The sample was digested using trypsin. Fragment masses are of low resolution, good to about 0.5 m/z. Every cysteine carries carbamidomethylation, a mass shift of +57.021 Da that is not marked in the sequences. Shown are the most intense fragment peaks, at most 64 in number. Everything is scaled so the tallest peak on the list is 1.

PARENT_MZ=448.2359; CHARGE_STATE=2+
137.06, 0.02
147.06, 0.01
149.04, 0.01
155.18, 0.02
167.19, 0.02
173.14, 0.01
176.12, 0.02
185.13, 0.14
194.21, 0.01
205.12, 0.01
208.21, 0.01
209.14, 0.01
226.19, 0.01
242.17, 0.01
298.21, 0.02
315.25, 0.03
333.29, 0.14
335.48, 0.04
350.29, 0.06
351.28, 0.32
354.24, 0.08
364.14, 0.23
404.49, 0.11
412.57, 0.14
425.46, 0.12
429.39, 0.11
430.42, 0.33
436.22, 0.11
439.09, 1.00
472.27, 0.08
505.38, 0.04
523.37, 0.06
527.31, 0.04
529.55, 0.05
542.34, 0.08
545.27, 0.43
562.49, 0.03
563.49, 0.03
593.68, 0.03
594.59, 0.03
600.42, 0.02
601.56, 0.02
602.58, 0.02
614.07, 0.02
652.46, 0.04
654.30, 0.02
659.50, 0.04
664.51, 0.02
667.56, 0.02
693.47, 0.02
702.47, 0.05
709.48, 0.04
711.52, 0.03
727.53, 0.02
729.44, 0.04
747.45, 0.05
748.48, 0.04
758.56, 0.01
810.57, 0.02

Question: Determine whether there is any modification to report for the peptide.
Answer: Yes, report a heavy SILAC label on R7 and a heavy SILAC label on R8.

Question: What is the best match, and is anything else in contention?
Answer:
1) APGFGDR[Label:13C(6)15N(4)]R[Label:13C(6)15N(4)], probability 0.99

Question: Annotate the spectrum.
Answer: 167.19: y1-H2O; 185.13: y1; 333.29: y2-H2O; 351.28: y2; 364.14: y6²⁺; 412.57: y7²⁺; 430.42: b5; 439.09: p-H2O²⁺; 505.38: y4-H2O; 523.37: y4; 527.31: b6-H2O; 545.27: b6; 652.46: y5-H2O; 693.47: b7-H2O; 709.48: y6-H2O; 711.52: b7